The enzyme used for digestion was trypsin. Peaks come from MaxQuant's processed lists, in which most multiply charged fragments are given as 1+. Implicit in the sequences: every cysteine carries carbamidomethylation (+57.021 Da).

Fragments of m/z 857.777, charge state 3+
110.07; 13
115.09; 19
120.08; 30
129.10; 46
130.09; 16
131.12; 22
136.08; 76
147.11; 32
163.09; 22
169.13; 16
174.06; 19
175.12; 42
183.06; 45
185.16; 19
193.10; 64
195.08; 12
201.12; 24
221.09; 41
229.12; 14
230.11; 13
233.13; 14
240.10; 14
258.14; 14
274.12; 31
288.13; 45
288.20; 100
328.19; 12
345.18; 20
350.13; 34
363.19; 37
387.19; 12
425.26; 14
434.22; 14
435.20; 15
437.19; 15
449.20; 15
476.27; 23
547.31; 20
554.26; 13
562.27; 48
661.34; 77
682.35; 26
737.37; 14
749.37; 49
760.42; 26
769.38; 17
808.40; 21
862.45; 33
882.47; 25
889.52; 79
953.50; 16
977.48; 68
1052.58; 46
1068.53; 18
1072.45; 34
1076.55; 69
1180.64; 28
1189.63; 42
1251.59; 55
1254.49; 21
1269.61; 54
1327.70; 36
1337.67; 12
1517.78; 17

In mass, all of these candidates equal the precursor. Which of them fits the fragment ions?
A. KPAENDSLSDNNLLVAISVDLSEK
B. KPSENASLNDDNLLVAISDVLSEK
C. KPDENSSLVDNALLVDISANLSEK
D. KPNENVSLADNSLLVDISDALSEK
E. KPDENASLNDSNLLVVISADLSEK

Option D. Count the b and y ions that match: 3 for A, 3 for B, 4 for C, 15 for D and 5 for E.

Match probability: 0.99
Identified fragments:
129.10	y(1)-H2O
130.09	y(1)-NH3
147.11	y(1)
258.14	y(2)-H2O
328.19	int. LVD
345.18	y(3)-H2O
363.19	y(3)
476.27	y(4)
547.31	y(5)
554.26	int. PNENV
682.35	b(6)
749.37	y(7)
769.38	b(7)
862.45	y(8)
882.47	b(8)
953.50	b(9)
977.48	y(9)
1068.53	b(10)
1076.55	y(10)
1189.63	y(11)
1251.59	b(12)-H2O
1269.61	b(12)